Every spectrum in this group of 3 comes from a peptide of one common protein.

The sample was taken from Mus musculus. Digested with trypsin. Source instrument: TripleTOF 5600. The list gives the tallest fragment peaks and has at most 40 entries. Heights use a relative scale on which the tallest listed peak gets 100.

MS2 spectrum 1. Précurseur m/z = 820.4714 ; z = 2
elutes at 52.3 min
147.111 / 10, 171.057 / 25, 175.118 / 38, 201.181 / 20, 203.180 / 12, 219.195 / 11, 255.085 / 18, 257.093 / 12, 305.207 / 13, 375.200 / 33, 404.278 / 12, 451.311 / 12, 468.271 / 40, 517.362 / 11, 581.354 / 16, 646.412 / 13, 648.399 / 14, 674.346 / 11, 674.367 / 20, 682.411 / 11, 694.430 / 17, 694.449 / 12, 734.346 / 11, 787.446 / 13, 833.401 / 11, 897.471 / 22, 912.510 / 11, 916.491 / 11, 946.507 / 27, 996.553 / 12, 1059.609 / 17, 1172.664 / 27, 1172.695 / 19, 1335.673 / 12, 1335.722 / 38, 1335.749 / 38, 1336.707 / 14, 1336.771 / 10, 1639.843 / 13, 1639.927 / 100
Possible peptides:
1. [+304.2054]-YLLLVLMDAER (0.99)
Fragment annotation: 175.118 -> y1 | 375.200 -> y3 | 734.346 -> y6 | 833.401 -> y7 | 946.507 -> y8 | 1172.664 -> y10 | 468.271 -> b1 | 581.354 -> b2 | 694.449 -> b3 | 1336.771 -> b9 | 1639.927 -> parent

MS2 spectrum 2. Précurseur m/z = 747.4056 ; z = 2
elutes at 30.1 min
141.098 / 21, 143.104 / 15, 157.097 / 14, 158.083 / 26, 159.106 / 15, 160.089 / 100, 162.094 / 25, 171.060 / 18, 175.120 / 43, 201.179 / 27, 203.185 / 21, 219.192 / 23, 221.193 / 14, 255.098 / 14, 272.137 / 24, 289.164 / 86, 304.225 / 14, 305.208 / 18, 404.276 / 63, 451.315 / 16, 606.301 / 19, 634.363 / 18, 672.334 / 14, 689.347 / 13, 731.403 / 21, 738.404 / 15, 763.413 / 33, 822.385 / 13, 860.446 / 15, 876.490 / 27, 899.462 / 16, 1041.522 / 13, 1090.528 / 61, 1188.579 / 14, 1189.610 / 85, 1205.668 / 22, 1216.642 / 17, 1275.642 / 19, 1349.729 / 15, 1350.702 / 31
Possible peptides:
1. [+304.2054]-VTEELLTDNR (0.99)
Fragment annotation: 175.120 -> y1 | 289.164 -> y2 | 731.403 -> y6 | 860.446 -> y7 | 1090.528 -> y9 | 404.276 -> b1 | 634.363 -> b3 | 763.413 -> b4 | 876.490 -> b5 | 1205.668 -> b8 | 272.137 -> y2-NH3 | 738.404 -> parent-H2O++

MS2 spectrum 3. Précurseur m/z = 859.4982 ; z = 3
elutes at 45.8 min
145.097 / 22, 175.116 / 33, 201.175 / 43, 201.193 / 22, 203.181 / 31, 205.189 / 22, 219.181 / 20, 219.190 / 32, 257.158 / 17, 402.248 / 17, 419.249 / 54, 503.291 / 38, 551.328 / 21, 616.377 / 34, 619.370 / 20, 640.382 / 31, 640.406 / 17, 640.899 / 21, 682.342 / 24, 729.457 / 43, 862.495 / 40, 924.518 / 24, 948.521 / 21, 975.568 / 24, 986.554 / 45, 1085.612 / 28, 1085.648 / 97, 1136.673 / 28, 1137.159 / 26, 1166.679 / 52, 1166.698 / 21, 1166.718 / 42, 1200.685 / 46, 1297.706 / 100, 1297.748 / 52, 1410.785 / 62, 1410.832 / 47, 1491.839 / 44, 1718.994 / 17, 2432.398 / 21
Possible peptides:
1. [+304.2054]-NSLK[+304.2054]DLPDVQELITQVR (0.99)
Fragment annotation: 175.116 -> y1 | 402.248 -> y3 | 503.291 -> y4 | 616.377 -> y5 | 729.457 -> y6 | 986.554 -> y8 | 1085.648 -> y9 | 1297.706 -> y11 | 1410.785 -> y12 | 419.249 -> b1 | 619.370 -> b3 | 1166.698 -> b5 | 640.406 -> b6++ | 1491.839 -> b8 | 1718.994 -> b10 | 924.518 -> b11++ | 257.158 -> y2-NH3 | 682.342 -> internal PDVQEL

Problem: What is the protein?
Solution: Signal recognition particle subunit SRP68 (Srp68, Q8BMA6).

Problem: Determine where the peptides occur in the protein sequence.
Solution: VTEELLTDNR (112-121), YLLLVLMDAER (122-132), NSLKDLPDVQELITQVR (504-520).

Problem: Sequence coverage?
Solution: Out of 625 residues, 38; that is 6%.